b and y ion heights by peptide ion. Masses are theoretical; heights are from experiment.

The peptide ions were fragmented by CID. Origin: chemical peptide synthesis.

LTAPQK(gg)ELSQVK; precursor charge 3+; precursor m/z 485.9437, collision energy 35
147.1128 2 y1
187.6235 11 y3²⁺
215.1390 21 b2
246.1812 3 y2
286.1761 3 b3
287.6816 2 y5²⁺
352.2029 1 y6²⁺
374.2398 4 y3
377.2163 4 b6²⁺
441.7376 8 b7²⁺
461.2718 41 y4
473.2718 23 y7²⁺
498.2797 8 b8²⁺
511.2875 10 b5
537.3011 3 y8²⁺
541.7957 1 b9²⁺
574.3559 23 y5
585.8275 46 y9²⁺
605.8250 3 b10²⁺
621.3461 100 y10²⁺
655.3591 7 b11²⁺
671.8699 27 y11²⁺
703.3985 13 y6
753.4254 1 b6
882.4680 2 b7

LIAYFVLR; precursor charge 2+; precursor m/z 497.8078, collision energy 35
175.1190 2 y1
227.1754 31 b2
288.2030 4 y2
298.2125 10 b3
384.7238 8 y6²⁺
387.2714 6 y3
441.2658 3 y7²⁺
461.2758 8 b4
534.3398 16 y4
608.3442 4 b5
697.4032 17 y5
707.4127 3 b6
768.4403 100 y6
820.4968 3 b7
881.5244 2 y7

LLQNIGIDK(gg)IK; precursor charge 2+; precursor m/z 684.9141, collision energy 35
227.1754 3 b2
260.1969 2 y2
355.2340 5 b3
450.7793 2 y7²⁺
469.2769 9 b4
502.3347 11 y3
555.3193 3 b9²⁺
571.8300 19 y9²⁺
582.3610 29 b5
611.8613 1 b10²⁺
617.3617 22 y4
628.3721 11 y10²⁺
639.3824 4 b6
730.4457 9 y5
752.4665 4 b7
787.4672 100 y6
867.4935 4 b8
900.5513 14 y7
1014.5942 22 y8
1109.6313 3 b9
1142.6528 6 y9
1222.7155 8 b10

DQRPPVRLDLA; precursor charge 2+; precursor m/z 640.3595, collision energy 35
400.1939 2 b3
481.7802 12 b8²⁺
518.8167 1 y9²⁺
539.2936 13 b9²⁺
582.8460 100 y10²⁺
595.8356 1 b10²⁺
880.5251 11 y8

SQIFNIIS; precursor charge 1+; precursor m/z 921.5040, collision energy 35
329.1819 2 b3
446.2609 2 y4
476.2504 3 b4
590.2933 6 b5
593.3293 5 y5
703.3774 100 b6
706.4134 4 y6
816.4614 93 b7

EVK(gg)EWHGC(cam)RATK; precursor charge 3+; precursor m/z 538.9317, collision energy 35
346.6790 10 y6²⁺
415.2085 13 y7²⁺
471.2562 6 b3
490.7329 30 b7²⁺
508.2482 100 y8²⁺
572.7695 36 y9²⁺
635.3293 2 y5
684.3173 1 b10²⁺
692.3508 9 y6
693.8384 22 y10²⁺
734.8411 17 b11²⁺

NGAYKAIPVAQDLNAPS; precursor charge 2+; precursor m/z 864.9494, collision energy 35
406.1721 1 b4
534.2671 2 b5
605.3042 5 b6
614.8196 1 b12²⁺
662.3670 6 y13²⁺
671.3617 2 b13²⁺
718.3882 57 b7
728.3832 4 b14²⁺
744.3522 6 y7
763.9017 100 b15²⁺
779.4172 1 y15²⁺
812.4281 20 b16²⁺
815.4410 7 b8
914.4578 9 y9
985.5466 5 b10
1011.5106 56 y10
1113.6051 5 b11
1124.5946 4 y11
1195.6317 2 y12
1228.6321 2 b12
1323.7267 1 y13
1341.7162 3 b13
1455.7590 4 b14
1526.7961 15 b15

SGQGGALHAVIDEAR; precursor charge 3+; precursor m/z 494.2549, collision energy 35
145.0608 2 b2
246.1561 8 y2
273.1194 6 b3
302.1585 4 y5²⁺
330.1408 4 b4
354.6748 1 b8²⁺
375.1987 5 y3
387.1623 2 b5
390.1934 2 b9²⁺
439.7276 8 b10²⁺
455.7407 5 y8²⁺
458.1994 2 b6
512.2827 6 y9²⁺
547.8013 6 y10²⁺
553.7831 1 b12²⁺
576.3120 28 y11²⁺
603.3097 23 y5
604.8228 100 y12²⁺
618.3044 3 b13²⁺
668.8521 18 y13²⁺
697.3628 7 y14²⁺
702.3781 5 y6
773.4152 4 y7
779.3795 1 b9
878.4479 3 b10

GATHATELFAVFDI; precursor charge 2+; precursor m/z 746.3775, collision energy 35
247.1288 4 y2
394.1973 31 y3
438.2096 3 b5
464.7298 1 b9²⁺
493.2657 13 y4
500.2484 18 b10²⁺
539.2573 2 b6
549.7825 61 b11²⁺
564.3028 15 y5
623.3168 41 b12²⁺
631.8244 8 y11²⁺
668.2998 10 b7
680.8303 59 b13²⁺
682.3483 7 y12²⁺
711.3712 19 y6
717.8668 12 y13²⁺
781.3839 20 b8
824.4553 7 y7
928.4523 32 b9
953.4979 3 y8
999.4894 33 b10
1098.5579 100 b11
1245.6262 8 b12
1262.6416 3 y11
1360.6532 2 b13

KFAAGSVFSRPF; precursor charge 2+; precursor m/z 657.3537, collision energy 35
263.1390 16 y2
276.1707 10 b2
331.1870 1 b7²⁺
347.2078 9 b3
418.2449 14 b4
419.2401 9 y3
420.2242 2 y7²⁺
475.2664 8 b5
506.2722 22 y4
526.2878 19 b10²⁺
562.2984 8 b6
574.8142 13 b11²⁺
593.3062 6 y11²⁺
653.3406 1 y5
661.3668 5 b7
752.4090 27 y6
808.4352 9 b8
839.4410 30 y7
895.4672 6 b9
896.4625 88 y8
967.4996 58 y9
1038.5367 100 y10
1051.5684 21 b10
1185.6051 75 y11

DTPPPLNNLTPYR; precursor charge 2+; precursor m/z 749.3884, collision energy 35
435.2350 4 y3
536.2827 2 y4
592.8248 1 y10²⁺
641.3511 100 y11²⁺
691.8750 2 y12²⁺
763.4097 1 y6
1063.5419 2 b10
1184.6422 2 y10